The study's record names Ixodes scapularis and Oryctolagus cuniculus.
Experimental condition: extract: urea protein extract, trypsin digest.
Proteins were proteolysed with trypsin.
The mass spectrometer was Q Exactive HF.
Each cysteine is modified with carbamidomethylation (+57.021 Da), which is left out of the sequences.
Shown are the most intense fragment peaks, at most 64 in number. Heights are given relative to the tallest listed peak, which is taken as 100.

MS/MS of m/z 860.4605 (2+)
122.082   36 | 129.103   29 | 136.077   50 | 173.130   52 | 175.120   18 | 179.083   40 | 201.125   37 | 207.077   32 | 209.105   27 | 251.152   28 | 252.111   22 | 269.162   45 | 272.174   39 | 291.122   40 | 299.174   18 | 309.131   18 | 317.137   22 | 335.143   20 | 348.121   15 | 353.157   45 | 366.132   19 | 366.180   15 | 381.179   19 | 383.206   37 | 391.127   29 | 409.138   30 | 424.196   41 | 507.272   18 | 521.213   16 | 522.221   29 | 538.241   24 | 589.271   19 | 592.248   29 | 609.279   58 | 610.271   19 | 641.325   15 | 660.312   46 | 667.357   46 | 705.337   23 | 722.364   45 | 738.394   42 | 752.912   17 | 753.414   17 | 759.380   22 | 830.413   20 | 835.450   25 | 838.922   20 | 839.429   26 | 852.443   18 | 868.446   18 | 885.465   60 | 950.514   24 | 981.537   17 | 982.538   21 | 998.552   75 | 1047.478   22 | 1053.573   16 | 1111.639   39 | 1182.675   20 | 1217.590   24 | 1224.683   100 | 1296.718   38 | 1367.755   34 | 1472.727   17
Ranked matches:
#1 NTHANAILFAGQVNHL (0.90)
Calculated monoisotopic mass: 1718.8853 Da | Precursor error: +12.3 ppm | Intensity explained: 47% | Organism: Ixodes scapularis | Measured neutral mass: 1718.906 Da
Peak assignments:
ion	m/z
internal HA	209.105
y2-H2O	251.152
internal NH	252.111
y2	269.162
internal NAI	299.174
b3	353.157
y3-NH3	366.180
y3	383.206
b4	424.196
b5-NH3	521.213
b5	538.241
b6-NH3	592.248
b6	609.279
y6	667.357
b7-NH3	705.337
b7	722.364
y7	738.394
y14++	752.912
y14++ isotope	753.414
b8	835.450
y8-NH3	868.446
y8	885.465
y9	998.552
y10	1111.639
y11	1182.675
y12	1296.718
y13	1367.755